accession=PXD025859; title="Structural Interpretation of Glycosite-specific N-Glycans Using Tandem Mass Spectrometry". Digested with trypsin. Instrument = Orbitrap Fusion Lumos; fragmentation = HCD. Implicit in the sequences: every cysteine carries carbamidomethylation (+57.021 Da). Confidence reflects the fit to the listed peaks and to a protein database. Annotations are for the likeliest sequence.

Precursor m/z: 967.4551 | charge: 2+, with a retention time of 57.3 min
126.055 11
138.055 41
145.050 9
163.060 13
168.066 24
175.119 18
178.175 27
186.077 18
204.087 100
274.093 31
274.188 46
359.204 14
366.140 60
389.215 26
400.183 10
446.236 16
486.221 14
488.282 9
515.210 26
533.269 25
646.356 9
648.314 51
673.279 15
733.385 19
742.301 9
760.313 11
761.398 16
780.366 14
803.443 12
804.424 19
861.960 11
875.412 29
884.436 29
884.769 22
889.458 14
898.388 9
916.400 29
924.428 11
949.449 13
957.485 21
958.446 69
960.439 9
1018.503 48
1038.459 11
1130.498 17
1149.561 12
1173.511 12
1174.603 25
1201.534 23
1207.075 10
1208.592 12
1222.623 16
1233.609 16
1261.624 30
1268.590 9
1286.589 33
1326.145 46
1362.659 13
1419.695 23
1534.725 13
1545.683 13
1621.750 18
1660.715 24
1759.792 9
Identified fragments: 175.119 [y1]; 359.204 [y3]; 446.236 [y4]; 533.269 [y5]; 646.356 [y6]; 733.385 [y7]; 804.424 [y8]; 1233.609 [y12]; 486.221 [b5]; 916.400 [b9]; 1130.498 [b11]; 1201.534 [b12]; 1759.792 [b18]; 898.388 [b9-H2O]; 958.446 [prec-H2O++]
Shortlist: {"[Gln->pyro-Glu]-QSSVTSQSQDVASLSSPSR": "90%"}
Modified residues: cyclisation to pyroglutamate on the N-terminus
Chemical formula: C77H128N24O34
Error: -3.5 ppm
Intensity explained: 22%
Backbone bonds with an ion: 10 of 18
Protein match: Calcium-transporting ATPase (Atp2b2, S4R1C4)
Probably co-isolated: SPQSNGTSGVEQICVDVR [z=2] - 274.188 [y2]; 389.215 [y3]; 400.183 [b4]; 488.282 [y4]; 648.314 [y5]; 761.398 [y6]; 889.458 [y7]; 1018.503 [y8]; 1261.624 [y11]; 1419.695 [y13]